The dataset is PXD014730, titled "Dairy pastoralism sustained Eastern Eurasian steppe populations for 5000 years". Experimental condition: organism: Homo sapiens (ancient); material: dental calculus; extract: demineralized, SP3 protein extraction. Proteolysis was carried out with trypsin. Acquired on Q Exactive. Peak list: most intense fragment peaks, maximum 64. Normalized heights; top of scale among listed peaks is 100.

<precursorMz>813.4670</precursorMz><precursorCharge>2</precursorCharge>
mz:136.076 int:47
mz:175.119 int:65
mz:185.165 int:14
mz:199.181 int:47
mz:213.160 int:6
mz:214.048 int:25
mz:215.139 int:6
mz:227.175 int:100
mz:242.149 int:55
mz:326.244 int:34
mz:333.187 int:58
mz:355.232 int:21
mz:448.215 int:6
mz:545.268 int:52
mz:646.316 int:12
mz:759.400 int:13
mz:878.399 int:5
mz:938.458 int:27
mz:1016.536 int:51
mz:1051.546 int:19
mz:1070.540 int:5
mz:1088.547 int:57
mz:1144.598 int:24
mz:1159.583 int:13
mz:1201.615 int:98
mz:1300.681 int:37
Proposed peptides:
* LIVVGGAGSLLTPDGTR: low
* IIVVGGAGSLLTPDGTR: low
These differ only by I and L, which have the same mass.
Assigned peaks (top candidate):
ion	m/z
y1	175.119
int IV-CO	185.165
a2	199.181
int IV	213.160
int LT	215.139
b2	227.175
b3	326.244
y3	333.187
y4	448.215
y5	545.268
y6	646.316
y7	759.400
y10	1016.536
y11-NH3	1070.540
y12	1144.598
y13	1201.615
y14	1300.681